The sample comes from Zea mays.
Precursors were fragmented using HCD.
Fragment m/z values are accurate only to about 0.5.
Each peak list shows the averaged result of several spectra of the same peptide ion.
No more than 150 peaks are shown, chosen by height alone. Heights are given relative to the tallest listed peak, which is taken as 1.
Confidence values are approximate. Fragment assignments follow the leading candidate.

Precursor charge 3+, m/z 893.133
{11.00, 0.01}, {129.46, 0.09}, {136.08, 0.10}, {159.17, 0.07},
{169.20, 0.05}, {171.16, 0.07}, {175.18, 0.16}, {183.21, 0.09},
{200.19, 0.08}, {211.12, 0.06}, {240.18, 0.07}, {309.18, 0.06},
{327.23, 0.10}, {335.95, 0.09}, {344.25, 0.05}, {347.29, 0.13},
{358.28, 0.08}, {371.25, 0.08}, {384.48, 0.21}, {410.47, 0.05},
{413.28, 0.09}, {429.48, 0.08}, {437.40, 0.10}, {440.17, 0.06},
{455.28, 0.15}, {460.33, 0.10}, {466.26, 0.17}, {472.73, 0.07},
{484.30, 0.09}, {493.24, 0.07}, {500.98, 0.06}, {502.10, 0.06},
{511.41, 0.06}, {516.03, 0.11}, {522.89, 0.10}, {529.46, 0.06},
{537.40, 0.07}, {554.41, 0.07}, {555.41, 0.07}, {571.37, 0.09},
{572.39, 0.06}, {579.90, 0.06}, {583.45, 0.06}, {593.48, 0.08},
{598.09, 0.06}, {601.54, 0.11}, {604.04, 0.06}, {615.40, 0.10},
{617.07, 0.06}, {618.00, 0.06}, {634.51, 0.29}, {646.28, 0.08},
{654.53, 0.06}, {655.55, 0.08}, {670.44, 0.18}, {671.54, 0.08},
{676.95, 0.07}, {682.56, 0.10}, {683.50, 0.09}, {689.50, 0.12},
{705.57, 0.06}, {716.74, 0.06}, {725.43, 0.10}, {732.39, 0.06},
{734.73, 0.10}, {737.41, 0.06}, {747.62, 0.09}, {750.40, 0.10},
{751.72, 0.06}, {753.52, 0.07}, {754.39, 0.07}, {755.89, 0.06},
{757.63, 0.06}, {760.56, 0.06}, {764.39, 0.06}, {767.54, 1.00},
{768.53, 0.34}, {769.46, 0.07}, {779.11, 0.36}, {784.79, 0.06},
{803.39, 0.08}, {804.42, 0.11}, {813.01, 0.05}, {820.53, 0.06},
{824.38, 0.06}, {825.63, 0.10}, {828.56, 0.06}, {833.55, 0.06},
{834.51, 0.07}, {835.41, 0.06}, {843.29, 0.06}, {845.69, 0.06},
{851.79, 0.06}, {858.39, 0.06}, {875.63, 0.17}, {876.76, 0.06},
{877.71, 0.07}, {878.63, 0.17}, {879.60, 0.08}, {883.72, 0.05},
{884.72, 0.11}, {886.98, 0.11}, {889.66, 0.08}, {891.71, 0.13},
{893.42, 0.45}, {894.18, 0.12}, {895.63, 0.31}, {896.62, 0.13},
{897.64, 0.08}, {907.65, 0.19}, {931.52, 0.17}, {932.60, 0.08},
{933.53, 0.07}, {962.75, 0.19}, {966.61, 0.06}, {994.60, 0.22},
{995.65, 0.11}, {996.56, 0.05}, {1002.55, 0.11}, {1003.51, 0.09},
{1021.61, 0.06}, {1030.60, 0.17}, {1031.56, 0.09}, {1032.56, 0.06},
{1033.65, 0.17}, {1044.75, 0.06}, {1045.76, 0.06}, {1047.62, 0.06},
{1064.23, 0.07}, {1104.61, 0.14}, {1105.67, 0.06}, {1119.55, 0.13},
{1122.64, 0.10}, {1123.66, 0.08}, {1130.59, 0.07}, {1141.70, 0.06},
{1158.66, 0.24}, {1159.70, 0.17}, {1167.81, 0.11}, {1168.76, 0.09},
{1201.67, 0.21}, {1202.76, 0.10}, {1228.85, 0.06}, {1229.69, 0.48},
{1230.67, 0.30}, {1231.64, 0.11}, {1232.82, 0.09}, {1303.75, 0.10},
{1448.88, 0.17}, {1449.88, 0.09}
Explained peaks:
- 175.18: y1
- 347.29: y3
- 460.33: y4
- 670.44: y6
- 335.95: y6++
- 767.54: y7
- 384.48: y7++
- 895.63: y8
- 994.60: y9
- 1122.64: y10
- 1448.88: y13
- 760.56: y14++
- 371.25: b3
- 529.46: b5
- 689.50: b6
- 803.39: b7
- 931.52: b8
- 466.26: b8++
- 1030.60: b9
- 516.03: b9++
- 1158.66: b10
- 579.90: b10++
- 1229.69: b11
- 615.40: b11++
- 511.41: b5-H2O
- 1002.55: a9
- 1201.67: a11
- 671.54: y6 isotope
- 768.53: y7 isotope
- 896.62: y8 isotope
- 932.60: b8 isotope
- 995.65: y9 isotope
- 1031.56: b9 isotope
- 1123.66: y10 isotope
- 1159.70: b10 isotope
- 1230.67: b11 isotope
- 1449.88: y13 isotope
Possible peptides:
* RITASC(+57.02)NQVQAPTQQVQPPLLGDR - almost certain, 99%
Modifications: carbamidomethylation on C6
Calculated mass: 2676.3766 Da
Cleavages seen: 16 of 23